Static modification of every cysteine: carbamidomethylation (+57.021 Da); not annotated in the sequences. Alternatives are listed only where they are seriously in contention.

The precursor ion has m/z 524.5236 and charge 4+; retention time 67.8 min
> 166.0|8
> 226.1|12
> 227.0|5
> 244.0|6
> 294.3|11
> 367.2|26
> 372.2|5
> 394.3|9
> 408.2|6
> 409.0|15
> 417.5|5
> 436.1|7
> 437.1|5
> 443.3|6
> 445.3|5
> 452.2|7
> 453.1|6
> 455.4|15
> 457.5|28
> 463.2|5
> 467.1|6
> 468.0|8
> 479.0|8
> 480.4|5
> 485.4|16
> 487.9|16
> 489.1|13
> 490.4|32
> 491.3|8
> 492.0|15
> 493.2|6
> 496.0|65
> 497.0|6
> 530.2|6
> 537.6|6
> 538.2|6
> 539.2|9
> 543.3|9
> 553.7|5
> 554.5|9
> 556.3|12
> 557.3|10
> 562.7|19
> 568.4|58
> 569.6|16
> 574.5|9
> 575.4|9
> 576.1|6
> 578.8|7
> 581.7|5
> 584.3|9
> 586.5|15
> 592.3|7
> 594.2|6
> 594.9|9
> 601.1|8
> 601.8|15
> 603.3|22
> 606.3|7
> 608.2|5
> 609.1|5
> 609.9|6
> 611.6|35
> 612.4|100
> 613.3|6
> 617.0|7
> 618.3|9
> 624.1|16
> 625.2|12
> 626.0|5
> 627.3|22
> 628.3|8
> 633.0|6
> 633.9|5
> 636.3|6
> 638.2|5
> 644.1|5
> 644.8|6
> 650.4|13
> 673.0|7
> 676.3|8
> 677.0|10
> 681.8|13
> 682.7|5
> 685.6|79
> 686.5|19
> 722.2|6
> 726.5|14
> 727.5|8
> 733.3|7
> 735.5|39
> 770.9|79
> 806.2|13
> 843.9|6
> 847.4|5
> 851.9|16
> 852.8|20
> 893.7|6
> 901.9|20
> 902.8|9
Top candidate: DKQLAAVFHTHGGPENVKF
Assignment confidence: 99%
Mods: none
Chemical formula: C95H143N27O27
Monoisotopic mass: 2094.0647 Da
Precursor error: +0.3 ppm
Bond coverage: 13 of 18
Organism: Schizosaccharomyces pombe
Measured neutral mass: 2094.065 Da
Termini: one end was not made by the enzyme
Fragment annotation:
166.0 → y1
226.1 → b2-H2O
244.0 → b2
294.3 → y2
367.2 → y6^2+
372.2 → b3
485.4 → b4
490.4 → y13^3+
539.2 → b5-NH3
543.3 → y10^2+
556.3 → b5 or b10^2+
568.4 → b16^3+
611.6 → y11^2+
618.3 → y5-H2O or y17^3+
627.3 → b6
628.3 → b6 13C
636.3 → y5
681.8 → b13^2+
685.6 → y12^2+
726.5 → b7
727.5 → b7 13C
733.3 → y6
806.2 → y15^2+
847.4 → y8
851.9 → b16^2+
901.9 → b17^2+

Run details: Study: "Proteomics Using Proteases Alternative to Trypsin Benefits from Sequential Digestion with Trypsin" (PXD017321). Organism of origin: Schizosaccharomyces pombe OY26. The sample: strain: oy26; material: whole cell lysate; extract: in-gel digest with AspN. The peptides come from proteins digested with Asp-N. Spectra were acquired by CID fragmentation; the instrument was LTQ Orbitrap Elite. Fragment masses are of low resolution, good to about 0.5 m/z.